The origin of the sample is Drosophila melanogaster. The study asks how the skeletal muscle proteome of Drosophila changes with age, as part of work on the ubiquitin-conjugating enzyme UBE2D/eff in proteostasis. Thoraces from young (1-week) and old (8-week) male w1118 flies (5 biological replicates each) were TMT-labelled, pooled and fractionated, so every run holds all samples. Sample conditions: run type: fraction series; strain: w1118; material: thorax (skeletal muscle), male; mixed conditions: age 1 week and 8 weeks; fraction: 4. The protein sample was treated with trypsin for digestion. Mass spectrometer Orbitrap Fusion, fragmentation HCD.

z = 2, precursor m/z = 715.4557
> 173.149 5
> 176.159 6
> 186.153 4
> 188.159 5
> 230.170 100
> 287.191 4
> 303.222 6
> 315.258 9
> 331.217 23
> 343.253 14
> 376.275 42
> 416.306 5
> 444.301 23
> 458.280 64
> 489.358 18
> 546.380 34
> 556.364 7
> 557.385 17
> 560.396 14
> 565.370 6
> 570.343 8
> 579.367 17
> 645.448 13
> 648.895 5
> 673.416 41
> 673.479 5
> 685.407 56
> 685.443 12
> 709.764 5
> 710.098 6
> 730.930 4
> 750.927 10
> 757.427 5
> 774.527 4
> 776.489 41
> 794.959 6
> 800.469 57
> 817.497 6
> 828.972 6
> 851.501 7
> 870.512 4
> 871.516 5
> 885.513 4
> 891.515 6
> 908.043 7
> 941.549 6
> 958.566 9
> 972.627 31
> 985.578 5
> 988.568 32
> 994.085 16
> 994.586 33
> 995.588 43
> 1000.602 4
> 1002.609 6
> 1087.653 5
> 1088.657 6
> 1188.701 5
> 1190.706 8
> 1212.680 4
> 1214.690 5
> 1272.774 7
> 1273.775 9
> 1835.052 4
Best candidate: [TMT6plex]-LDPTTIALK[TMT6plex] (prob. 99%)
Formula: C60[13C]8H118N12[15N]2O18
Explained intensity: 33%
Backbone bonds with an ion: 7 of 8
Species: Drosophila melanogaster
Order taken from the database: P3-T4
Annotation: 230.17 -> intact tag, 315.26 -> a1, 343.25 -> b1, 376.28 -> y1, 458.28 -> b2, 489.36 -> y2, 560.40 -> y3, 673.48 -> y4, 757.43 -> b5, 774.53 -> y5, 870.51 -> b6, 941.55 -> b7, 972.63 -> y7, 1087.65 -> y8, 1088.66 -> y8 isotope
Likely co-fragmented peptide: [TMT6plex]-TLLQDK[TMT6plex]PDMVGLK[TMT6plex]/3 at m/z 715.77, with 444.30 -> b2, 546.38 -> y3, 557.39 -> b3, 645.45 -> y4, 685.44 -> b4, 776.49 -> y5, 800.47 -> b5, 891.52 -> y6, 988.57 -> y7